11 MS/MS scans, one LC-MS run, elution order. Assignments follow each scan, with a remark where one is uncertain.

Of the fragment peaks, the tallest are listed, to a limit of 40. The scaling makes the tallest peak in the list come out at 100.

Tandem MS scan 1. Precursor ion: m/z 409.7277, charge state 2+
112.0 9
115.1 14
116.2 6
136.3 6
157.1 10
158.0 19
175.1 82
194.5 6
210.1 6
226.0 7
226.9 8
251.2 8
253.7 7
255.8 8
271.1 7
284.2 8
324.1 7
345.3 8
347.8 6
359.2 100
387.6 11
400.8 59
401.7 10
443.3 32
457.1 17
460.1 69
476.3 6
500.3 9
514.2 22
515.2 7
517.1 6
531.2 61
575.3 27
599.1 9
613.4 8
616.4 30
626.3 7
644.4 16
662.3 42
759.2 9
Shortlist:
  RSTDALR - 90%
Precursor mass error: +0.3 ppm
Share of listed intensity explained: 69%
What each peak is: 175.1 y1, 359.2 y3, 575.3 y5, 662.3 y6, 345.3 b3, 460.1 b4, 531.2 b5, 644.4 b6, 157.1 y1-H2O, 158.0 y1-NH3, 271.1 y2-NH3, 226.0 b2-H2O, 514.2 b5-NH3, 626.3 b6-H2O, 400.8 precursor-H2O^2+, 515.2 b5-NH3 M+1

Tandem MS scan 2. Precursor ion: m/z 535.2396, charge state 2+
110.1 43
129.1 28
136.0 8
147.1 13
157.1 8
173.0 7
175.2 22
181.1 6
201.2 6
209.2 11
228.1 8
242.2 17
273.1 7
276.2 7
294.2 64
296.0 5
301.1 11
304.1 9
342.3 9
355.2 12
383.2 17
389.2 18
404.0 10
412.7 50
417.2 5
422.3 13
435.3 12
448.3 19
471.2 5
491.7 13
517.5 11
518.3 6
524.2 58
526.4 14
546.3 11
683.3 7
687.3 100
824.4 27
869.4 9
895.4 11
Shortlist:
  SSAHYGYER - 98%
Precursor mass error: +2.0 ppm
Share of listed intensity explained: 61%
What each peak is: 304.1 y2, 524.2 y4, 687.3 y5, 824.4 y6, 412.7 y6^2+, 491.7 y8^2+, 383.2 b4, 546.3 b5, 228.1 b3-H2O, 147.1 a2, 355.2 a4, 518.3 a5, 175.2 y1 or b2, 448.3 y7^2+ or b8^2+, 895.4 y7 or b8, 526.4 precursor-H2O^2+, 110.1 imm H, 136.0 imm Y

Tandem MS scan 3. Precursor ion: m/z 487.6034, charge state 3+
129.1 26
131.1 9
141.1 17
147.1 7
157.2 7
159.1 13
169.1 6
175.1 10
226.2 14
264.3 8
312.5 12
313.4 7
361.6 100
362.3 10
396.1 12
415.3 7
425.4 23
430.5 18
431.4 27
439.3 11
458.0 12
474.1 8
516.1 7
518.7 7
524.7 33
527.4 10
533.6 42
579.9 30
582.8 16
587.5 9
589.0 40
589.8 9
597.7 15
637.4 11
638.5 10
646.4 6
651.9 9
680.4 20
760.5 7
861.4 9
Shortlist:
  TGEALKTEENKIK - 95%
Precursor mass error: +0.1 ppm
Share of listed intensity explained: 25%
What each peak is: 147.1 y1, 760.5 y6, 861.4 y7, 431.4 y7^2+, 587.5 y10^2+, 651.9 y11^2+, 680.4 y12^2+, 159.1 b2, 439.3 b12^3+, 129.1 y1-H2O, 141.1 b2-H2O, 131.1 a2

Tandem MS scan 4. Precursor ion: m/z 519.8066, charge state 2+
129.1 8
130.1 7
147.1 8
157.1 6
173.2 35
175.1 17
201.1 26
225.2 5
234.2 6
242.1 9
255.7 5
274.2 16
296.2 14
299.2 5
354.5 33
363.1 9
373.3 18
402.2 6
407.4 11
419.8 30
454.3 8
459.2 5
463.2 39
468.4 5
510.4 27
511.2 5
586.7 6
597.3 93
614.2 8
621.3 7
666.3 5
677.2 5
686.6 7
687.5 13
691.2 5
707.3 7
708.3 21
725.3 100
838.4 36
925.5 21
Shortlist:
  AGGGAGPVVVVR - 90%
Precursor mass error: +0.5 ppm
Share of listed intensity explained: 28%
What each peak is: 175.1 y1, 274.2 y2, 373.3 y3, 725.3 y7, 129.1 b2, 666.3 b9, 157.1 y1-H2O, 454.3 y4-H2O, 225.2 b4-H2O, 296.2 b5-H2O

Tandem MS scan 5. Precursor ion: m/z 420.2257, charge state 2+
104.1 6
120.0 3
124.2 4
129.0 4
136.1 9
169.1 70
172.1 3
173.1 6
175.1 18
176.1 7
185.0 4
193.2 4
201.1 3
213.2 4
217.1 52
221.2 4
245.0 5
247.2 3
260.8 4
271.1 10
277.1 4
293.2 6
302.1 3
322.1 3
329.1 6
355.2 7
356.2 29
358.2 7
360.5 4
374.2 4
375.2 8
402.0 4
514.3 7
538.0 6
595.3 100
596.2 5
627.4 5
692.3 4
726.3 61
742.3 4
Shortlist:
  IMGYSIR - 85%
Precursor mass error: -0.3 ppm
Share of listed intensity explained: 57%
What each peak is: 175.1 y1, 375.2 y3, 595.3 y5, 726.3 y6, 245.0 b2, 302.1 b3, 271.1 y2-NH3, 358.2 y3-NH3, 217.1 a2, 104.1 imm M, 136.1 imm Y, 596.2 y5 M+1

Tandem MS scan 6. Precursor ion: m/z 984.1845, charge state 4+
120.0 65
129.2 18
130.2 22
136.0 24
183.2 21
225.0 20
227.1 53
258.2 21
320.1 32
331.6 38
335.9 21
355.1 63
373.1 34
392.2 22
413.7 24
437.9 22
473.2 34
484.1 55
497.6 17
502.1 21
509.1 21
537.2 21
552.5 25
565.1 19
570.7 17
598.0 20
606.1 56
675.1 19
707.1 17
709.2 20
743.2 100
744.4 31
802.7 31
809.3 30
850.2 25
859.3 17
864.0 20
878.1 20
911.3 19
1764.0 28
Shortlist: unknown

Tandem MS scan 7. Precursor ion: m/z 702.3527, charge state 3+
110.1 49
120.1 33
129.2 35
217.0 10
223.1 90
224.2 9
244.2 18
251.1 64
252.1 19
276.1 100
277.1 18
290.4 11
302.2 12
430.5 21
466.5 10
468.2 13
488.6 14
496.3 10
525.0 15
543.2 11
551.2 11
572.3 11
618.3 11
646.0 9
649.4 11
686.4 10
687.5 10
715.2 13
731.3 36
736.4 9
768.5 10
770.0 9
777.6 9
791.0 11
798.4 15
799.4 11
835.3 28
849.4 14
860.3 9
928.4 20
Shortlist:
  HLWDYTFGPEKLNIDTR - 90%
Precursor mass error: -0.7 ppm
Share of listed intensity explained: 63%
What each peak is: 276.1 y2, 618.3 y5, 731.3 y6, 543.2 y9^2+, 777.6 y13^2+, 835.3 y14^2+, 928.4 y15^2+, 251.1 b2, 715.2 b5, 768.5 y13-H2O^2+, 798.4 b6-H2O, 223.1 a2, 430.5 y11^3+ or y7^2+, 849.4 b14-NH3^2+ or b14-H2O^2+, 110.1 imm H, 120.1 imm F

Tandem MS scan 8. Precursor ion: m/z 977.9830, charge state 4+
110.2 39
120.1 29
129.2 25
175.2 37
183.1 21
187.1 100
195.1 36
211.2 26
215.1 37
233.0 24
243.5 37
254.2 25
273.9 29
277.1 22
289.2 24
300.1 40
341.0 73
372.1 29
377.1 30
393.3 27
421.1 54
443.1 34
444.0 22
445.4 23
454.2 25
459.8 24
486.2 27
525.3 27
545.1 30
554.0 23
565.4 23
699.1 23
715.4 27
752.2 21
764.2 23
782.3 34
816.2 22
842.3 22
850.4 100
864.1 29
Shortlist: unassigned

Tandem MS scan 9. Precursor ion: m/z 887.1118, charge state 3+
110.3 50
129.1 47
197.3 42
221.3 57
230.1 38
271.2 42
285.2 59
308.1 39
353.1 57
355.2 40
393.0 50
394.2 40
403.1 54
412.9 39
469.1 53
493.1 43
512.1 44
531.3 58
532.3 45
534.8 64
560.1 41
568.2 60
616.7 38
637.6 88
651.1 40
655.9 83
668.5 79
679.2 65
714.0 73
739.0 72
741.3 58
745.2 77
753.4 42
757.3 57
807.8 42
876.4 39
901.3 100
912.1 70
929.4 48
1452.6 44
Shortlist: not identified

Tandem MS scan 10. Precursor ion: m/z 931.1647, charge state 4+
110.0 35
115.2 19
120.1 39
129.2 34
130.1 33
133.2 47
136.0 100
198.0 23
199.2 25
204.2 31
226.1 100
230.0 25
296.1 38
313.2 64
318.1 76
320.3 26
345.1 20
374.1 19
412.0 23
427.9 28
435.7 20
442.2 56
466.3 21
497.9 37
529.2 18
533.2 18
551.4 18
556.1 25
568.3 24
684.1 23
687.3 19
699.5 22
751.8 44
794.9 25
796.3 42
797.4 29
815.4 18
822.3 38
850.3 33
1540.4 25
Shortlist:
  TTPQSEMGGYYC[Carbamidomethyl]NVC[Carbamidomethyl]DC[Carbamidomethyl]VVKDSINFLDHINGK - 90%
Precursor mass error: -0.5 ppm
Share of listed intensity explained: 38%
What each peak is: 204.2 y2, 318.1 y3, 568.3 y5, 796.3 y7, 529.2 y9^2+, 687.3 y12^2+, 850.3 y15^2+, 794.9 b14^2+, 129.2 y1-H2O, 551.4 y5-NH3, 815.4 b8-NH3, 110.0 imm H, 120.1 imm F, 136.0 imm Y

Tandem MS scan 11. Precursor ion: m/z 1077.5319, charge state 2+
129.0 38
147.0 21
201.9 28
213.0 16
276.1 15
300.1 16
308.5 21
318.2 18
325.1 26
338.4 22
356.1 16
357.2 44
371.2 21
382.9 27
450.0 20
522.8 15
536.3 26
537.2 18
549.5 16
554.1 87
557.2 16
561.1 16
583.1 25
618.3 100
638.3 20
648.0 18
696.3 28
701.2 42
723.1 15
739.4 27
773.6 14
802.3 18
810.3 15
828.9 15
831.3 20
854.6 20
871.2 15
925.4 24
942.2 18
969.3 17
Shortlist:
  [Gln->pyro-Glu]-QLLTDFC[Carbamidomethyl]THLPNLPDSTAK - 60%
What each peak is: 147.0 y1, 618.3 y6, 942.2 y9, 554.1 b5, 701.2 b6, 129.0 y1-H2O, 925.4 y9-NH3, 536.3 b5-H2O

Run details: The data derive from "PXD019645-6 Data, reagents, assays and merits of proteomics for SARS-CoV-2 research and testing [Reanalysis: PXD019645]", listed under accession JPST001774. Cell line lysates digested to peptides, analysed on an Orbitrap Fusion Lumos; includes stable isotope labelled and PRM assays; these runs are reprocessed search results. Protease: trypsin. MS/MS acquired on Orbitrap Fusion Lumos. The fragment scans are low resolution (about ±0.5 m/z).